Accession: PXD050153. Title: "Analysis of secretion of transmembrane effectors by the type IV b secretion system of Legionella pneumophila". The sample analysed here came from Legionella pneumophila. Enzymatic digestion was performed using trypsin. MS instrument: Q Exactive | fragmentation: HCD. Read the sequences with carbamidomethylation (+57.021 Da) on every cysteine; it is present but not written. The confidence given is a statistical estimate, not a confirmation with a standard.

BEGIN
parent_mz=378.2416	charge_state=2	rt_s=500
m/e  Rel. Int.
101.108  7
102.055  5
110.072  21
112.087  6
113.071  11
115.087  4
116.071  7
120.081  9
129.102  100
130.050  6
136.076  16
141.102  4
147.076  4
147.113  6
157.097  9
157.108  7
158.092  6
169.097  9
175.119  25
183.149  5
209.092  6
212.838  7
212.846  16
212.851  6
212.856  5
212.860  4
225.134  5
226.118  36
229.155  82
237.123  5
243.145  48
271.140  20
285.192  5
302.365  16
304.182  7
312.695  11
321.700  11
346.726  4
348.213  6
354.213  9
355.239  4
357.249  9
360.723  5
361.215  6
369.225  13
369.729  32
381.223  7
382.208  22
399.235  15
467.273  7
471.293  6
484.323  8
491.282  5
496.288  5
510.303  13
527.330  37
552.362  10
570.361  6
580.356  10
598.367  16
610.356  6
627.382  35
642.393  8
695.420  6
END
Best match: KGVNKPL
Conf.: confident, 99%
Lower-ranked matches: none in contention
Chemical formula: C34H62N10O9 | Calculated mass: 754.4701 Da | Error: -2.0 ppm | Explained intensity: 38% | Precursor neutral mass: 754.469 Da | Specificity: one end was not made by the enzyme | Stretches of unproven order: none
Fragment ions: y2 (229.155), y3 (357.249), y4 (471.293), y5 (570.361), y6 (627.382), b3 (285.192), b4 (399.235), b5 (527.330), b6^2 (312.695), y6-NH3 (610.356), b2-NH3 (169.097), b4-H2O (381.223), b4-NH3 (382.208), b5-NH3 (510.303), b6-NH3^2 (304.182), a1 (101.108), parent-NH3^2 (369.729), int GVN (271.140)